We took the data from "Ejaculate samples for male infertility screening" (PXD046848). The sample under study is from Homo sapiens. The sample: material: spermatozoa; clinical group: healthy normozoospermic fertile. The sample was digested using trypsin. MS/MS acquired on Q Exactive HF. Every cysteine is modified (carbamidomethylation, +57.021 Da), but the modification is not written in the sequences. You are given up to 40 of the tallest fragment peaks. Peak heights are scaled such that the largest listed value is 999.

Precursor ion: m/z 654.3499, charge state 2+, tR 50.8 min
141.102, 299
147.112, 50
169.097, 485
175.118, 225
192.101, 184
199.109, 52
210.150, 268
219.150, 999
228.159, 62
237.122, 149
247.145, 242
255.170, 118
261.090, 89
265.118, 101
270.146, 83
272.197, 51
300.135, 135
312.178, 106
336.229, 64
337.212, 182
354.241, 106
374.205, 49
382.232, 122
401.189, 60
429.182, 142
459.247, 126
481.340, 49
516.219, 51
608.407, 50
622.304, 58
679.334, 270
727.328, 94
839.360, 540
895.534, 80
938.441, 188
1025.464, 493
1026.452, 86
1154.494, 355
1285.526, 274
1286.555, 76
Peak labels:
* 147.112 = y(1)
* 895.534 = y(7)
Candidate peptides:
1. EDPAPYLVYLK (confidence 60%)
Likely interfering peptide: FVYTPAMESVCGYFHR [z=3] - y(1) 175.118, b(2) 247.145, y(2) 312.178, y(3) 459.247, y(5) 679.334, y(6) 839.360, y(8) 1025.464